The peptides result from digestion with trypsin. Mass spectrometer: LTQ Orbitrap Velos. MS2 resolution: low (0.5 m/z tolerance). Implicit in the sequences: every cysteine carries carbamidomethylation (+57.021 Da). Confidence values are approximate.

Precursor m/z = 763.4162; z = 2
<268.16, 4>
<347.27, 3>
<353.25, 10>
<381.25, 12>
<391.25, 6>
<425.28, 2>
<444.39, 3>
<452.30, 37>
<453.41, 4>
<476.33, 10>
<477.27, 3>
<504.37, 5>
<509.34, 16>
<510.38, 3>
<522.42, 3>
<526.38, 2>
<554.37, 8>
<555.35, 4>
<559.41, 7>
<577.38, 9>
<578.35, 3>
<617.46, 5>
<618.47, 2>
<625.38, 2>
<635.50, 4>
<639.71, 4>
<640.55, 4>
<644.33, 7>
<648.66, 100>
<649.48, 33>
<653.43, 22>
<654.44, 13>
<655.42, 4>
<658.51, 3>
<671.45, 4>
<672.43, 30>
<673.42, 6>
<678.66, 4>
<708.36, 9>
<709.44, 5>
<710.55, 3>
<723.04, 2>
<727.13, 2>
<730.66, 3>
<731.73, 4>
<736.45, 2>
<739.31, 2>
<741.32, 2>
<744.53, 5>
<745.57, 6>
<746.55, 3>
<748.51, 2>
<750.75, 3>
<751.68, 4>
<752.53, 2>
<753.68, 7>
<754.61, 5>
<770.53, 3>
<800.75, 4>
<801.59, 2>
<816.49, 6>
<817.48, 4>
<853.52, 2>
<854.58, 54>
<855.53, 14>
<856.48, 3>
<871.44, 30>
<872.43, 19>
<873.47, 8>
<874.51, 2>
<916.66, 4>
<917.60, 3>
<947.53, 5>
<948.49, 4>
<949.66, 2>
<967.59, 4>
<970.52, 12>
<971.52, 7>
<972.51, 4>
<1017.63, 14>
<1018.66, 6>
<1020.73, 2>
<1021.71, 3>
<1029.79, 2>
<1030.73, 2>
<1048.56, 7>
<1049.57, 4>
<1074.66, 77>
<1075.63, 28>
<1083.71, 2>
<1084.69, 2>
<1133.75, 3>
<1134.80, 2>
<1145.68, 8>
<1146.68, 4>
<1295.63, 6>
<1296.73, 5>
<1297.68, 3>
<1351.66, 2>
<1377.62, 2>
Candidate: [Delta:H(2)C(2)]-SGPLAGYPVVDLGVR
Match probability: 90%
Not ruled out: -
Modifications: an acetaldehyde adduct on the N-terminus; Theoretical neutral mass: 1524.8300 Da; Precursor mass error: -8.0 ppm; Measured neutral mass: 1524.818 Da; Order not shown by the fragments: S1-P3, P8-V9, L12-V14
Ion assignments: y10 1074.66, y8 854.58, b5 452.30, b7 672.43, y10 isotope 1075.63, b6 509.34, y8 isotope 855.53, y9 1017.63, b4 381.25, a4 353.25, y11 1145.68, y5 559.41, y9 isotope 1018.66, b7 isotope 673.42, b3 268.16, y11 isotope 1146.68, b5 isotope 453.41, b10 967.59, b6 isotope 510.38, y4 444.39, y6 658.51, b14 1351.66